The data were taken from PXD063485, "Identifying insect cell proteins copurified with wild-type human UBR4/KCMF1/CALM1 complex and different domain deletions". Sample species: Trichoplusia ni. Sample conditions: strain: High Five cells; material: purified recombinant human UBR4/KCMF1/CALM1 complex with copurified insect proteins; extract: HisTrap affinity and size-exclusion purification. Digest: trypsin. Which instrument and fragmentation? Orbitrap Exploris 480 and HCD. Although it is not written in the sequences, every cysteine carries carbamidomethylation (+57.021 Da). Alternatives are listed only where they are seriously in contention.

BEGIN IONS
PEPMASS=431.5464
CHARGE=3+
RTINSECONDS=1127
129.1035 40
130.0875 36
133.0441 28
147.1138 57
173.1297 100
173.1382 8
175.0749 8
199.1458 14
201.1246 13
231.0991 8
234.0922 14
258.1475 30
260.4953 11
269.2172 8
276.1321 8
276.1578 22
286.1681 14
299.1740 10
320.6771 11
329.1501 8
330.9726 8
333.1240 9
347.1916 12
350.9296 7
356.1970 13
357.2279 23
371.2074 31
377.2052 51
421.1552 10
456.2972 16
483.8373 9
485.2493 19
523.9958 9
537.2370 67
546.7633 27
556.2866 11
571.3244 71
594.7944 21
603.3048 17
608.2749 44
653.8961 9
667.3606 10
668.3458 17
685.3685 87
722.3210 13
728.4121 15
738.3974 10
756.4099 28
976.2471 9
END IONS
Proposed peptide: SLRVDNACTEK (prob. 99%)
Monoisotopic mass: 1291.6190 Da
Error: -1.3 ppm
Bonds covered: 10 of 10
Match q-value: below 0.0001
Organism: Trichoplusia ni
Neutral mass: 1291.617 Da
Ion assignments:
147.1138 → y1 +K
276.1578 → y2 +E
377.2052 → y3 +T
537.2370 → y4 +C
608.2749 → y5 +A
722.3210 → y6 +N
546.7633 → y9(2+) +RVD
603.3048 → y10(2+) +L
201.1246 → b2 +SL
357.2279 → b3 +R
456.2972 → b4 +V
571.3244 → b5 +D
286.1681 → b5(2+)
685.3685 → b6 +N
756.4099 → b7 +A
129.1035 → y1-H2O
130.0875 → y1-NH3
258.1475 → y2-H2O
594.7944 → y10-NH3(2+)
667.3606 → b6-H2O
668.3458 → b6-NH3
738.3974 → b7-H2O
173.1297 → a2
728.4121 → a7
231.0991 → int(TE)
329.1501 → int(VDN)
333.1240 → int(ACT)
371.2074 → int(RVD)
485.2493 → int(RVDN)
133.0441 → C(cam) immonium